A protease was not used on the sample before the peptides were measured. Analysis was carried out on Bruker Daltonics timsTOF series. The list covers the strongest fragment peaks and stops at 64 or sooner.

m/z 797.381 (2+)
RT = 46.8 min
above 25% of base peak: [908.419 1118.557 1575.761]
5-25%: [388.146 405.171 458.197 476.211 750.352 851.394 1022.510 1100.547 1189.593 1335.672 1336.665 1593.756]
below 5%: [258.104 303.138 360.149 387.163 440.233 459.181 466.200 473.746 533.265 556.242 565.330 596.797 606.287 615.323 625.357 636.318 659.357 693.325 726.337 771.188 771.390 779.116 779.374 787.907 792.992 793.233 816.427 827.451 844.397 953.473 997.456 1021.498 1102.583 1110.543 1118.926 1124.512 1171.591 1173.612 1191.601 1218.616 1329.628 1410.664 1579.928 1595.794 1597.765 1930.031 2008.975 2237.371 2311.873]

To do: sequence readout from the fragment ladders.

Neutral mass 1592.747 Da (precursor m/z 797.381, 2+).

From the C-terminus, the y series, with water plus one proton (19.018) as its origin:
y2 303.138: +284.120 = a gap that fits F + H (order open)
y3 466.200: +163.062 = Y
y5 636.318: +170.118 = a gap that fits A + V, or G + L/I (order open)
y6 693.325: +57.007 = G
y7 750.352: +57.027 = G
y8 851.394: +101.042 = T
y9 908.419: +57.025 = G
y10 1021.498: +113.079 = L/I
y11 1118.557: +97.059 = P
y12 1189.593: +71.036 = A
y13 1336.665: +147.072 = F
Step from the last y ion to MH+: 257.09 = a gap that fits E + Q (order open)

b series read N-terminus first; origin at a proton (1.007):
b2 258.104: +257.097 = a gap that fits A + W, or E + Q (order open)
b3 405.171: +147.067 = F
b4 476.211: +71.040 = A
b? 844.397: +368.186 = a gap (residues unknown)

So far the sequence reads [257.097 Da]FAPLGTGG[170.118 Da]Y[284.120 Da], with masses in place of the unread parts. L stands for leucine or isoleucine, which have the same mass.

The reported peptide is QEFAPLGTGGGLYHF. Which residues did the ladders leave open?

QE accounts for the 257.097 gap (calc. 257.101).
GL accounts for the 170.118 gap (calc. 170.106).
HF accounts for the 284.120 gap (calc. 284.127).
Total: 1592.762 Da calculated, 1592.747 Da from the precursor.

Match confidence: 0.99
Peak assignments: 1118.557 is y11, 908.419 is y9, 1593.756 is precursor, 388.146 is b3-NH3, 750.352 is y7, 405.171 is b3, 1189.593 is y12, 476.211 is b4, 458.197 is b4-H2O, 1336.665 is y13, 851.394 is y8, 1100.547 is y11-H2O, 816.427 is a8, 1410.664 is b14-H2O, 693.325 is y6, 459.181 is b4-NH3, 387.163 is b3-H2O, 556.242 is b5-NH3, 1021.498 is y10, 466.200 is y3, 258.104 is b2, 303.138 is y2, 726.337 is b7-NH3, 636.318 is y5, 1171.591 is y12-H2O, 997.456 is b11-H2O, 1110.543 is b12-H2O, 844.397 is b8